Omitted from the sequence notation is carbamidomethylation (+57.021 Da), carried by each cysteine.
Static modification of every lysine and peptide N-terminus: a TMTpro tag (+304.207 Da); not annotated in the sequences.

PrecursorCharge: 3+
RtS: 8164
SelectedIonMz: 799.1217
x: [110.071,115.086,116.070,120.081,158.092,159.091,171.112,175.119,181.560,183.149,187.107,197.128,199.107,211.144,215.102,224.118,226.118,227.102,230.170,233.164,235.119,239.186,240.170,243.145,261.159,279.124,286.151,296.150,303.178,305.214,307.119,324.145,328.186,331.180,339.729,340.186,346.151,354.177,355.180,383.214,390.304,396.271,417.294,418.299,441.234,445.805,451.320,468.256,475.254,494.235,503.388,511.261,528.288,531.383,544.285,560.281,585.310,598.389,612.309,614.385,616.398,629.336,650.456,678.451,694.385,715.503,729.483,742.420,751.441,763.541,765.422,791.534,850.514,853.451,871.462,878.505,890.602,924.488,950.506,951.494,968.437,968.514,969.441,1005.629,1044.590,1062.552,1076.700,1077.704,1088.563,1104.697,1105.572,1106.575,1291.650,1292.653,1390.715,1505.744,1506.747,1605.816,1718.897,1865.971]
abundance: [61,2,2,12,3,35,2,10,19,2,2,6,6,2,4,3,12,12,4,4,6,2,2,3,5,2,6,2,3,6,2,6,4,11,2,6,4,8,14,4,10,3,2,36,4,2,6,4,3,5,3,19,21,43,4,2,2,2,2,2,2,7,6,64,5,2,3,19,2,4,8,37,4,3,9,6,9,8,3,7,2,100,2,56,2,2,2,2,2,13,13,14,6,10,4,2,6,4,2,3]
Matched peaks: imm. H (110.071); imm. F (120.081); y1-NH3 (158.092); imm. W (159.091); int(TP-CO) (171.112); y1 (175.119); int(VD-CO) (187.107); int(TP) (199.107); int(VD) (215.102); int(PQ) (226.118); int(PE) (227.102); int(IF-CO) (233.164); int(HP) (235.119); int(IF) (261.159); y2-NH3 (286.151); int(WH-CO) (296.150); y2 (303.178); cleaved tag (305.214); int(WH) (324.145); int(IVD) (328.186); int(PEL) (340.186); int(PQQ) (354.177); a1 (390.304); b1 (418.299); int(PELT) (441.234); int(FIVD) (475.254); a2 (503.388); y4-NH3 (511.261); y4 (528.288); b2 (531.383); y9-H2O++ (544.285); y5-NH3 (612.309); y5 (629.336); a3 (650.456); b3 (678.451); y6 (742.420); a4 (763.541); b4 (791.534); y7-H2O (853.451); y7 (871.462); b5 (890.602); y8-H2O (950.506); y8-NH3 (951.494); y8 (968.514); b6 (1005.629); a7 (1076.700); a7 13C (1077.704); b7 (1104.697); y9 (1105.572); y9 13C (1106.575); y10 (1291.650); y11 (1390.715); y12 (1505.744)
Potential peptides:
1. LIFIVDVWHPELTPQQR - very strong
Chemical formula: C107[13C]7H176N26[15N]2O28
Calculated monoisotopic mass: 2394.3384 Da
Mass error: +2.0 ppm
Protein match: Aspartyl/asparaginyl beta-hydroxylase (ASPH, Q12797)
Measured neutral mass: 2394.343 Da
Stretches of unproven order: P14-Q15

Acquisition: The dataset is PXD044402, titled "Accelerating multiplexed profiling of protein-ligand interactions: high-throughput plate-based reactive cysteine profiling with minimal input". Sample origin: Homo sapiens. The peptides result from digestion with trypsin. Fragment spectra were generated by HCD and measured on Orbitrap Eclipse.